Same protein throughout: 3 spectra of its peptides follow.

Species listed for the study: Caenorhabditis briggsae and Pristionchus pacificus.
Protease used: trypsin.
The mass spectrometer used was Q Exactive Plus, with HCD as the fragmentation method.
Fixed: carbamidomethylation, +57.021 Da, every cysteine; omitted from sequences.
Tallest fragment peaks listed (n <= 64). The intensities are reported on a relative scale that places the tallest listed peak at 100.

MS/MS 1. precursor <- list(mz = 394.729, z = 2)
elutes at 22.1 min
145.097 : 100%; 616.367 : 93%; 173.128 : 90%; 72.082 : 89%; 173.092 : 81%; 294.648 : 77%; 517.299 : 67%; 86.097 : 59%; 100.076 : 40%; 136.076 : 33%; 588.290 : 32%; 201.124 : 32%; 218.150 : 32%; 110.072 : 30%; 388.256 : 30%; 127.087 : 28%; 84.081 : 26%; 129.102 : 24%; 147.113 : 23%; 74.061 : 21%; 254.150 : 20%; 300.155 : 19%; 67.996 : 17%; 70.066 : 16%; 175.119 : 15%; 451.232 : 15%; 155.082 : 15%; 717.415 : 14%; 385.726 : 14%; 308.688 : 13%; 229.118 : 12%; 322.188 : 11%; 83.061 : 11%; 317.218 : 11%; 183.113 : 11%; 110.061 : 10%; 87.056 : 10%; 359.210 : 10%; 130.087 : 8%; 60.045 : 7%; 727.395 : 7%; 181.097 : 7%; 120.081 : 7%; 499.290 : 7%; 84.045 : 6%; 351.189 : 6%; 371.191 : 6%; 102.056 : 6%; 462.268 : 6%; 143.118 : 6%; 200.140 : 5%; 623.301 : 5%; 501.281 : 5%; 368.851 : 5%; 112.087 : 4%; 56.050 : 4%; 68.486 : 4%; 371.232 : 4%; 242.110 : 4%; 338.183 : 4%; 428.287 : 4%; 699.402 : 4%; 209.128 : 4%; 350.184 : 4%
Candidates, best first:
1. ATVEAVAK - high
Peak labels: 147.11 (y1), 218.15 (y2), 317.22 (y3), 388.26 (y4), 517.30 (y5), 616.37 (y6), 308.69 (y6++), 717.42 (y7), 359.21 (y7++), 173.09 (b2), 129.10 (y1-H2O), 130.09 (y1-NH3), 200.14 (y2-H2O), 201.12 (y2-NH3), 371.23 (y4-NH3), 499.29 (y5-H2O), 699.40 (y7-H2O), 155.08 (b2-H2O), 254.15 (b3-H2O), 145.10 (a2), 385.73 (prec-H2O++), 229.12 (int VE), 300.16 (int VEA), 371.19 (int EAVA), 72.08 (imm(V)), 74.06 (imm(T)), 84.05 (imm(E-H2O)), 84.08 (imm(K-NH3)), 102.06 (imm(E))

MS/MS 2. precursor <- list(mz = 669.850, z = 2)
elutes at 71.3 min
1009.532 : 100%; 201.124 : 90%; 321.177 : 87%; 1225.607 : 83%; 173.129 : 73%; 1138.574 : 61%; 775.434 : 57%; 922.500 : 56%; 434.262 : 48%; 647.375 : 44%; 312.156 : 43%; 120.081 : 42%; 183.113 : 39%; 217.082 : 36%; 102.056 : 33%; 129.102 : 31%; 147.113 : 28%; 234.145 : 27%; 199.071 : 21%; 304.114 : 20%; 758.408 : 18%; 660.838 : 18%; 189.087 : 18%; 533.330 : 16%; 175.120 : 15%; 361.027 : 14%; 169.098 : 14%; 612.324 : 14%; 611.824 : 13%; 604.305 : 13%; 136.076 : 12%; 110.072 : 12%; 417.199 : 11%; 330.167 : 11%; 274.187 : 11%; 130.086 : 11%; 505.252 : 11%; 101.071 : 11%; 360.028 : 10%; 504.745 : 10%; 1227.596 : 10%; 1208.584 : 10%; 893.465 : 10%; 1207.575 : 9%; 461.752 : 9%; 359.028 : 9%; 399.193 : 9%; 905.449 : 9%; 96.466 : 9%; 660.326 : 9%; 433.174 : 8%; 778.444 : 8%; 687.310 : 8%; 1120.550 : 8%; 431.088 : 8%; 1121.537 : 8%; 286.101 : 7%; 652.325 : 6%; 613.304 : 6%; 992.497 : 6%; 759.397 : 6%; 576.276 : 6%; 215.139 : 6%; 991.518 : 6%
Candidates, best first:
1. ISESFQNVLSSK - high
Peak labels: 147.11 (y1), 234.15 (y2), 321.18 (y3), 434.26 (y4), 533.33 (y5), 647.38 (y6), 775.43 (y7), 922.50 (y8), 461.75 (y8++), 1009.53 (y9), 1138.57 (y10), 1225.61 (y11), 613.30 (y11++), 201.12 (b2), 330.17 (b3), 417.20 (b4), 129.10 (y1-H2O), 130.09 (y1-NH3), 758.41 (y7-NH3), 991.52 (y9-H2O), 992.50 (y9-NH3), 1208.58 (y11-NH3), 604.31 (y11-H2O++), 183.11 (b2-H2O), 312.16 (b3-H2O), 399.19 (b4-H2O), 173.13 (a2), 189.09 (int SE-CO), 199.07 (int SE-H2O), 217.08 (int SE), 286.10 (int SES-H2O), 304.11 (int SES), 101.07 (imm(Q)), 102.06 (imm(E)), 120.08 (imm(F))

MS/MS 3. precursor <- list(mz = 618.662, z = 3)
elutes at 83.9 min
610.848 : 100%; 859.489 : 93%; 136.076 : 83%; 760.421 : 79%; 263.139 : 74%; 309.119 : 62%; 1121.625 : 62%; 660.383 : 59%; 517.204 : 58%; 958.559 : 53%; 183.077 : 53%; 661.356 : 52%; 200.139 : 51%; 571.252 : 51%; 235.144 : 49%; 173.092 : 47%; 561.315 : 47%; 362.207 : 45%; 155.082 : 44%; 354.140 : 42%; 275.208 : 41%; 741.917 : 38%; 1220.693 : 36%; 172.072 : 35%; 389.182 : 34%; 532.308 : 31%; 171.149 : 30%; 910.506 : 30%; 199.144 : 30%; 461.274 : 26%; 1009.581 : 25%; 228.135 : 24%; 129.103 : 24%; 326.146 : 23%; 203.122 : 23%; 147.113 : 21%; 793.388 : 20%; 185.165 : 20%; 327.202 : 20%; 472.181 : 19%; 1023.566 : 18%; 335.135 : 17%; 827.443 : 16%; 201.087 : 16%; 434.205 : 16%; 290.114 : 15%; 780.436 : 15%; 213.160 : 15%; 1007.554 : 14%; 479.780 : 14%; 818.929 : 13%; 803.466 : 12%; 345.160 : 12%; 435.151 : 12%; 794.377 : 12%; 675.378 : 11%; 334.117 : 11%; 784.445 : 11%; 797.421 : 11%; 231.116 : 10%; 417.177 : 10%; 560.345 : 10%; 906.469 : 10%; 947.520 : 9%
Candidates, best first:
1. EAGNYVVYVVVEAADKK - high
Peak labels: 147.11 (y1), 275.21 (y2), 461.27 (y4), 532.31 (y5), 661.36 (y6), 760.42 (y7), 859.49 (y8), 958.56 (y9), 479.78 (y9++), 1121.63 (y10), 561.32 (y10++), 1220.69 (y11), 610.85 (y11++), 660.38 (y12++), 741.92 (y13++), 827.44 (y15++), 201.09 (b2), 129.10 (y1-H2O), 818.93 (y15-NH3++), 183.08 (b2-H2O), 354.14 (b4-H2O), 517.20 (b5-H2O), 173.09 (a2), 171.15 (int VV-CO), 172.07 (int GN), 199.14 (int VV), 235.14 (int YV-CO), 263.14 (int YV), 335.14 (int GNY), 362.21 (int YVV), 434.21 (int GNYV), 136.08 (imm(Y))

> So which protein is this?
39S ribosomal protein L28, mitochondrial (WBGene00106943, A0A2A6D0H0, Pristionchus pacificus).